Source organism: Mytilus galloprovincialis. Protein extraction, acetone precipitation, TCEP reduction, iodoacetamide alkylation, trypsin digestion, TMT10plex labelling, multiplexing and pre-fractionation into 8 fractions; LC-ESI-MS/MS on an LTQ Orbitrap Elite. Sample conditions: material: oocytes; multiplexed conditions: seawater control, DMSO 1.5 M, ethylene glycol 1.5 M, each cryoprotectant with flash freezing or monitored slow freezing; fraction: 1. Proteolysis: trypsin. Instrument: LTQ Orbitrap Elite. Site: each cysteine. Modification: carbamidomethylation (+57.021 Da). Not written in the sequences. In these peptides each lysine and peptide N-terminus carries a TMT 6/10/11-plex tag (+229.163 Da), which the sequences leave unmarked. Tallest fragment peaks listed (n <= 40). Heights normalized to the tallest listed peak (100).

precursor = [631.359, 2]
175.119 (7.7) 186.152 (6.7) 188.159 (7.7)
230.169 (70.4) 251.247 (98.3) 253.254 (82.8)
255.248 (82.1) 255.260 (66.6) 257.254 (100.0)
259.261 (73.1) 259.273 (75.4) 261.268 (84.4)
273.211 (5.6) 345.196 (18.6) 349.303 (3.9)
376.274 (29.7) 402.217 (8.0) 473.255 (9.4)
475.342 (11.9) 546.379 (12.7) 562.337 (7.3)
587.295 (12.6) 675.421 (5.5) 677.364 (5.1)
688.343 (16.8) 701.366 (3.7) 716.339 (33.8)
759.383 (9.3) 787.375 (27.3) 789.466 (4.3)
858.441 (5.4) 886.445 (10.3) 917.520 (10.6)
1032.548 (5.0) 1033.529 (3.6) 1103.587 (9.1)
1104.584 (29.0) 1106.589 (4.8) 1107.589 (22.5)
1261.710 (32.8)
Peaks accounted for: 230.17 [whole tag] | 345.20 [b(1)] | 376.27 [y(1)] | 402.22 [b(2)] | 473.26 [b(3)] | 475.34 [y(2)] | 546.38 [y(3)] | 587.30 [b(4)] | 675.42 [y(4)] | 688.34 [a(5)] | 716.34 [b(5)] | 759.38 [a(6)] | 787.38 [b(6)] | 789.47 [y(5)] | 886.45 [b(7)] | 917.52 [y(7)] | 1261.71 [parent]
Top hit: DGANEAVK - 99%
Chemical formula: C48[13C]8H94N12[15N]2O18
Calculated monoisotopic mass: 1260.7080 Da
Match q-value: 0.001
Source protein: Heterogeneous nuclear ribonucleoprotein R (MGAL_10B033442, A0A8B6EPK5)
Observed mass: 1260.703 Da
Residues the ladder does not order: none